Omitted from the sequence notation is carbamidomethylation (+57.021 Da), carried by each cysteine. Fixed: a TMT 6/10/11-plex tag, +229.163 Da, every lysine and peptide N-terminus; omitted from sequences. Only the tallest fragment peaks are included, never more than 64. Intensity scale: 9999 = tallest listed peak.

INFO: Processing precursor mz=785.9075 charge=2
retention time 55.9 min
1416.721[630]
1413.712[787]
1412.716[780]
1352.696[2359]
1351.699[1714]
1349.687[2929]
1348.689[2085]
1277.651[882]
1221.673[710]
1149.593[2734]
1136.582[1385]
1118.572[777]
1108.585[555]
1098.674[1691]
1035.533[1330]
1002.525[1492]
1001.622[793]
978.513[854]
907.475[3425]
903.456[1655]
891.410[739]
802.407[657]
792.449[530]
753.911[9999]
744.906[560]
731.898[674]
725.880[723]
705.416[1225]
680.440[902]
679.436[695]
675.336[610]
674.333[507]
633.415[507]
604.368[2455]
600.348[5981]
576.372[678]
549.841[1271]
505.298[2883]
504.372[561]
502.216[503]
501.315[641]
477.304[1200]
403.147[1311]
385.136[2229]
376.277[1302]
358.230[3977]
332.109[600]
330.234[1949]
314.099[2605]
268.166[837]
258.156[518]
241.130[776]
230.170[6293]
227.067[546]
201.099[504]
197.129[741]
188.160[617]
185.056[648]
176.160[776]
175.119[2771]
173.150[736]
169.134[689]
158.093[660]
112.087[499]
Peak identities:
y1 +R: 175.12
b1 +Q: 358.23
b2 +F: 505.30
b3 +V: 604.37
b4 +T: 705.42
b5 +S: 792.45
b6 +D: 907.48
b7 +A: 978.51
b8 +G: 1035.53
b9 +T: 1136.58
y1-NH3: 158.09
y2-CH4SO: 258.16
y6-CH4SO: 600.35
y8-CH4SO: 802.41
y9-CH4SO: 903.46
y10-CH4SO: 1002.53
y11-CH4SO: 1149.59
b9-H2O: 1118.57
a1: 330.23
a2: 477.30
a3: 576.37
a9: 1108.59
precursor-CH4SO(2+): 753.91
immonium R-NH3: 112.09
whole tag: 230.17
Leading candidate: QFVTSDAGTIM[Oxidation]R (99%)
Mass error: -1.2 ppm | Explained intensity: 59% | Source protein: T-complex protein 1 subunit theta (CCT8, Q7K3J0) | Protein positions: 63-74 | Species: Drosophila melanogaster

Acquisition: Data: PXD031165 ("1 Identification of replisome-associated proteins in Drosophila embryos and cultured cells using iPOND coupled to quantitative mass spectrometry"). The sample derives from Drosophila melanogaster. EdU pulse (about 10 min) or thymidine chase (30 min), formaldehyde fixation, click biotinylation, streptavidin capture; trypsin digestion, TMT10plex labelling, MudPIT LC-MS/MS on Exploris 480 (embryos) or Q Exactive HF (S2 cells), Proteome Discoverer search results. Recorded for this sample: extract: iPOND streptavidin pull-down of EdU-labelled nascent chromatin; multiplexed conditions: EdU pulse and thymidine chase replicates. Protein cleavage by trypsin. Fragment ions were generated by HCD.